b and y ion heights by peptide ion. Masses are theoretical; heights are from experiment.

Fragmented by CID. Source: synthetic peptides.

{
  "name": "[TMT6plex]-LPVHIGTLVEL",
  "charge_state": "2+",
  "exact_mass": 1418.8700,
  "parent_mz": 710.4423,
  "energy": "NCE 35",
  "data": {"343.254": [5, "b1"], "395.263": [5, "b5^2"], "423.774": [7, "b6^2"], "474.297": [20, "b7^2"], "530.839": [39, "b8^2"], "539.375": [9, "b3"], "580.374": [75, "b9^2"], "631.366": [5, "y6"], "644.895": [100, "b10^2"], "676.434": [16, "b4"], "744.450": [4, "y7"], "789.518": [13, "b5"], "846.540": [3, "b6"], "881.509": [3, "y8"], "947.588": [2, "b7"], "1060.672": [3, "b8"], "1077.630": [4, "y10"], "1159.740": [2, "b9"]}
}

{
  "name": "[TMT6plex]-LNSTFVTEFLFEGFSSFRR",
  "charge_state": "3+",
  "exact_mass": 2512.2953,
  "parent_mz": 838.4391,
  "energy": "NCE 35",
  "data": {"326.680": [3, "y5^2"], "331.220": [3, "y2"], "343.254": [12, "b1"], "400.214": [4, "y6^2"], "428.725": [83, "y7^2"], "457.297": [16, "b2"], "478.288": [17, "y3"], "493.246": [3, "y8^2"], "544.329": [9, "b3"], "565.320": [4, "y4"], "566.780": [9, "y9^2"], "623.322": [7, "y10^2"], "645.377": [26, "b4"], "652.353": [7, "y5"], "696.857": [66, "y11^2"], "761.378": [4, "y12^2"], "792.445": [72, "b5"], "799.421": [7, "y6"], "811.902": [38, "y13^2"], "856.442": [13, "y7"], "861.436": [3, "y14^2"], "891.514": [34, "b6"], "934.970": [12, "y15^2"], "985.485": [22, "y8"], "992.561": [9, "b7"], "1029.010": [22, "y17^2"], "1086.031": [100, "y18^2"], "1121.604": [54, "b8"], "1132.553": [8, "y9"], "1170.099": [96, "b18^2"], "1245.637": [3, "y10"], "1268.672": [28, "b9"], "1381.756": [24, "b10"], "1392.706": [3, "y11"], "1521.749": [4, "y12"], "1528.825": [12, "b11"], "1657.867": [20, "b12"], "1714.889": [3, "b13"], "1861.957": [1, "b14"]}
}

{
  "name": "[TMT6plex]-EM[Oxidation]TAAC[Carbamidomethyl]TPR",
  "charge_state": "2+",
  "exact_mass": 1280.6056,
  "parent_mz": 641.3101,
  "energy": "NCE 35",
  "data": {"272.172": [28, "y2"], "359.213": [84, "b1"], "373.219": [16, "y3"], "506.248": [20, "b2"], "533.250": [20, "y4"], "604.287": [24, "y5"], "607.296": [20, "b3"], "675.324": [80, "y6"], "678.333": [32, "b4"], "749.370": [60, "b5"], "776.372": [52, "y7"], "909.401": [48, "b6"], "923.407": [64, "y8"], "1010.448": [100, "b7"], "1107.501": [8, "b8"]}
}

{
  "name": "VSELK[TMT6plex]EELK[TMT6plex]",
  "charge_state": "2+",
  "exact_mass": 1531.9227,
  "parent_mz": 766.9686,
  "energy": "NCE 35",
  "data": {"316.150": [2, "b3"], "376.276": [69, "y1"], "429.234": [1, "b4"], "489.360": [68, "y2"], "522.792": [2, "b7^2"], "552.855": [35, "y5^2"], "579.334": [2, "b8^2"], "609.397": [100, "y6^2"], "618.402": [53, "y3"], "673.918": [61, "y7^2"], "717.434": [70, "y8^2"], "747.445": [54, "y4"], "786.492": [34, "b5"], "915.535": [48, "b6"], "1044.578": [80, "b7"], "1104.703": [12, "y5"], "1157.661": [55, "b8"], "1217.787": [4, "y6"], "1346.830": [2, "y7"]}
}

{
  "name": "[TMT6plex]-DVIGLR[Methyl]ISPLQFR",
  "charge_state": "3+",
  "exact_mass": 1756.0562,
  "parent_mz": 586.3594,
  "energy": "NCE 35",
  "data": {"175.119": [4, "y1"], "322.187": [4, "y2"], "330.695": [8, "y5^2"], "345.197": [17, "b1"], "374.211": [2, "y6^2"], "444.266": [12, "b2"], "449.290": [20, "b6^2"], "450.246": [7, "y3"], "505.832": [5, "b7^2"], "515.811": [2, "y8^2"], "549.348": [14, "b8^2"], "557.350": [13, "b3"], "563.330": [4, "y4"], "572.353": [5, "y9^2"], "597.874": [3, "b9^2"], "600.864": [5, "y10^2"], "614.371": [29, "b4"], "654.416": [47, "b10^2"], "657.406": [10, "y11^2"], "660.383": [30, "y5"], "706.940": [55, "y12^2"], "718.445": [100, "b11^2"], "727.455": [24, "b5"], "747.415": [40, "y6"], "791.980": [37, "b12^2"], "860.499": [29, "y7"], "1307.825": [1, "b10"]}
}

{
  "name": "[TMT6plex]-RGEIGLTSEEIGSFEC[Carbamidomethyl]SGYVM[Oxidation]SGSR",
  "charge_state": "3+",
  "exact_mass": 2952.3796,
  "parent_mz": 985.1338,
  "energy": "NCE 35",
  "data": {"406.204": [12, "y4"], "478.790": [12, "b7^2"], "522.306": [6, "b8^2"], "553.240": [12, "y5"], "572.335": [12, "b3"], "586.827": [31, "b9^2"], "651.349": [88, "b10^2"], "652.308": [31, "y6"], "698.287": [12, "y12^2"], "707.891": [56, "b11^2"], "736.401": [25, "b12^2"], "742.441": [25, "b5"], "779.917": [50, "b13^2"], "815.372": [12, "y7"], "826.856": [6, "y15^2"], "853.452": [44, "b14^2"], "855.525": [19, "b6"], "872.393": [38, "y8"], "917.973": [100, "b15^2"], "956.573": [44, "b7"], "959.425": [44, "y9"], "997.988": [12, "b16^2"], "1041.504": [12, "b17^2"], "1043.605": [6, "b8"], "1070.015": [12, "b18^2"], "1119.456": [38, "y10"], "1134.991": [12, "y21^2"], "1151.547": [50, "b19^2"], "1172.647": [12, "b9"], "1191.533": [6, "y22^2"], "1201.081": [44, "b20^2"], "1248.498": [38, "y11"], "1274.599": [25, "b21^2"], "1301.690": [31, "b10"], "1318.115": [6, "b22^2"], "1346.625": [6, "b23^2"], "1390.141": [12, "b24^2"], "1395.567": [12, "y12"], "1414.774": [19, "b11"], "1471.795": [6, "b12"], "1482.599": [12, "y13"], "1539.620": [44, "y14"], "1652.704": [6, "y15"]}
}

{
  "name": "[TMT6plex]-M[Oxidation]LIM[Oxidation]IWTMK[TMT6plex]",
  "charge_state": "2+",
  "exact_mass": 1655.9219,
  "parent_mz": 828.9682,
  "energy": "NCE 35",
  "data": {"376.276": [96, "y1"], "377.206": [56, "b1"], "454.267": [3, "y5^2"], "490.290": [46, "b2"], "507.316": [19, "y2"], "527.785": [2, "y6^2"], "584.327": [14, "y7^2"], "603.374": [90, "b3"], "608.364": [46, "y3"], "640.869": [4, "y8^2"], "750.409": [34, "b4"], "794.443": [84, "y4"], "863.493": [26, "b5"], "907.527": [22, "y5"], "1049.573": [18, "b6"], "1054.563": [100, "y6"], "1150.620": [14, "b7"], "1167.647": [30, "y7"], "1280.731": [32, "y8"], "1281.661": [56, "b8"]}
}

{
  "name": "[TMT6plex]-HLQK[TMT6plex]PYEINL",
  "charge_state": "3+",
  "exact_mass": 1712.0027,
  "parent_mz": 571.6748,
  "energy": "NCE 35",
  "data": {"246.145": [6, "y2"], "304.690": [2, "b3^2"], "359.229": [2, "y3"], "367.229": [2, "b1"], "480.313": [8, "b2"], "483.318": [59, "b4^2"], "553.326": [4, "y7^2"], "608.372": [4, "b3"], "613.377": [8, "b6^2"], "617.356": [4, "y8^2"], "677.898": [59, "b7^2"], "734.440": [100, "b8^2"], "748.388": [14, "y6"], "791.461": [47, "b9^2"]}
}

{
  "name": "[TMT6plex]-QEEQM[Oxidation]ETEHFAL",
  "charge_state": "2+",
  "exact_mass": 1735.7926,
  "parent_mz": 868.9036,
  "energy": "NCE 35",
  "data": {"358.229": [1, "b1"], "487.266": [10, "y4"], "561.250": [1, "y9^2"], "616.309": [7, "y5"], "694.304": [89, "b9^2"], "717.357": [3, "y6"], "744.373": [7, "b4"], "767.838": [89, "b10^2"], "803.356": [100, "b11^2"], "846.399": [2, "y7"], "891.408": [3, "b5"], "993.435": [1, "y8"], "1020.451": [7, "b6"], "1121.493": [7, "y9"], "1250.536": [29, "y10"], "1387.600": [2, "b9"]}
}

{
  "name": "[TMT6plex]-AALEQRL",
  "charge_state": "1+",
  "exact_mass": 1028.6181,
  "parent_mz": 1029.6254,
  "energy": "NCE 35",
  "data": {"301.207": [5, "b1"], "372.244": [21, "b2"], "416.262": [66, "y3"], "485.328": [31, "b3"], "545.304": [4, "y4"], "614.371": [58, "b4"], "658.388": [6, "y5"], "729.425": [7, "y6"], "742.430": [39, "b5"], "898.531": [100, "b6"]}
}

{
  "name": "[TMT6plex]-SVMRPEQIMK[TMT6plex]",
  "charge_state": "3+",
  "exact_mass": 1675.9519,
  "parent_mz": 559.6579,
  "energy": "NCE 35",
  "data": {"188.642": [4, "y1^2"], "254.162": [2, "y2^2"], "317.202": [10, "b1"], "352.210": [40, "b4^2"], "374.733": [1, "y4^2"], "376.276": [66, "y1"], "400.736": [10, "b5^2"], "416.271": [20, "b2"], "439.254": [3, "y5^2"], "465.257": [100, "b6^2"], "487.781": [11, "y6^2"], "507.316": [98, "y2"], "529.287": [29, "b7^2"], "547.311": [27, "b3"], "565.831": [3, "y7^2"], "585.829": [24, "b8^2"], "620.400": [43, "y3"], "651.349": [18, "b9^2"], "680.886": [27, "y9^2"], "703.412": [10, "b4"], "748.459": [44, "y4"], "800.465": [2, "b5"], "877.501": [3, "y5"], "929.508": [2, "b6"], "974.554": [28, "y6"], "1170.650": [3, "b8"], "1301.691": [3, "b9"]}
}

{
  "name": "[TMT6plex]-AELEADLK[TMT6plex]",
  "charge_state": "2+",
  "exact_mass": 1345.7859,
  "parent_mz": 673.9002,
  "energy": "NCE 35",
  "data": {"301.207": [8, "b1"], "376.276": [13, "y1"], "402.737": [6, "y5^2"], "430.250": [26, "b2"], "489.360": [100, "y2"], "543.334": [17, "b3"], "604.387": [8, "y3"], "743.414": [7, "b5"], "804.466": [13, "y5"], "858.441": [95, "b6"], "917.551": [18, "y6"], "971.525": [8, "b7"], "1046.593": [10, "y7"]}
}